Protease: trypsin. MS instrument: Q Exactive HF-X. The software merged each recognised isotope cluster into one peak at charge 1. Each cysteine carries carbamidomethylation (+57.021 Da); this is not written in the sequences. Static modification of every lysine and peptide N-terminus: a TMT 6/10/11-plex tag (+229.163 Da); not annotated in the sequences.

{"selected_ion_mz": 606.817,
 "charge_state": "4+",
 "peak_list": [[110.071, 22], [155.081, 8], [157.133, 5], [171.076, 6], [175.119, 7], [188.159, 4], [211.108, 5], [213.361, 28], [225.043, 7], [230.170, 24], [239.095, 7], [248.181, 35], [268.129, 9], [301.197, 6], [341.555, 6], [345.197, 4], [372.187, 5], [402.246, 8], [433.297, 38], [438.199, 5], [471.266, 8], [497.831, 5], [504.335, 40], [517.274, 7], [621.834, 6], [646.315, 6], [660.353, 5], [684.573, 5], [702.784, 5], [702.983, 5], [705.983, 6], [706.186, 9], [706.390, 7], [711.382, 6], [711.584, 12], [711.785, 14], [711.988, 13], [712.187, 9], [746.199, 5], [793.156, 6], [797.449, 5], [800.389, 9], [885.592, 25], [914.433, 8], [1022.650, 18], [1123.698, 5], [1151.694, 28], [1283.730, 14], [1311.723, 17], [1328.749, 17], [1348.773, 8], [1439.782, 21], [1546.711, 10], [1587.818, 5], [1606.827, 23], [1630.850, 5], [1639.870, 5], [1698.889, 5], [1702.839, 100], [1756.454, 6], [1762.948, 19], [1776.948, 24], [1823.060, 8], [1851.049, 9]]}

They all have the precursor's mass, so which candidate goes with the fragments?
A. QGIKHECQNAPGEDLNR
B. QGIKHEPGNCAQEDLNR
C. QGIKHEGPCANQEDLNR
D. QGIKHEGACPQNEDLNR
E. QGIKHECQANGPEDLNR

QGIKHECQANGPEDLNR, listed as E. b and y ions matched in the spectrum: 11 for A, 8 for B, 8 for C, 9 for D and 13 for E.

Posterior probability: 99%
Identified fragments: 1151.694 -> b6; 885.592 -> b4; 230.170 -> intact tag; 110.071 -> immonium H; 1439.782 -> b8; 1022.650 -> b5; 1311.723 -> b7; 1283.730 -> a7; 800.389 -> y7; 914.433 -> y8; 402.246 -> y3; 175.119 -> y1; 517.274 -> y4; 341.555 -> b5^3; 646.315 -> y5; 1123.698 -> a6; 372.187 -> y6^2